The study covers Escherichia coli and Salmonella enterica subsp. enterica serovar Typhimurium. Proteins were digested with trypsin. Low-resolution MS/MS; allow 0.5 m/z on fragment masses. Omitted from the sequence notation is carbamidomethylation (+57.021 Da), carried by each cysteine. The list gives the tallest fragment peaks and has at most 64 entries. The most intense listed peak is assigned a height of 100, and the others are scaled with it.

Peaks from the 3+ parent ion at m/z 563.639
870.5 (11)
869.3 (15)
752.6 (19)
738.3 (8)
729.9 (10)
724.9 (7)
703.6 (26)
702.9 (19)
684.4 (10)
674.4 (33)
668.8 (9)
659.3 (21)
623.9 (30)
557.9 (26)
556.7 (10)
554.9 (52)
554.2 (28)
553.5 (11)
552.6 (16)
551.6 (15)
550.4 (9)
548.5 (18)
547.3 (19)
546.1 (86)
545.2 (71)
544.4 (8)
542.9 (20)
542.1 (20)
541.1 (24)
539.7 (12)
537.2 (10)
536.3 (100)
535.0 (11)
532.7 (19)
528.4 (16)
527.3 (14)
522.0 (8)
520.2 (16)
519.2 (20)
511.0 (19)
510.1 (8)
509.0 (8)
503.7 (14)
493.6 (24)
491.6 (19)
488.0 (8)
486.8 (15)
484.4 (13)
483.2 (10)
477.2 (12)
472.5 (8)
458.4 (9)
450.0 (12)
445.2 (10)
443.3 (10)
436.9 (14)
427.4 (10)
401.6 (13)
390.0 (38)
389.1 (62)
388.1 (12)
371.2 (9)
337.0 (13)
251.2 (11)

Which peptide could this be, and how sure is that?
QGVSALM(ox)ALKPETATR 90%; alternatively QGVSALM(ox)ALKEPTATR 5%

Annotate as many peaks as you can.
388.1 -> b8^2+, 443.3 -> b5, 458.4 -> y8^2+, 557.9 -> prec-H2O^3+, 623.9 -> y11^2+, 659.3 -> y12^2+, 674.4 -> y6, 702.9 -> y13^2+, 752.6 -> y14^2+

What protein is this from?
Zinc/cadmium/lead-transporting P-type ATPase (zntA, P37617, Escherichia coli), residues 226 to 241.

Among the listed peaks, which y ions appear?
y6, y8, y11, y12, y13 and y14.

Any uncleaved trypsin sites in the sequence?
No, none.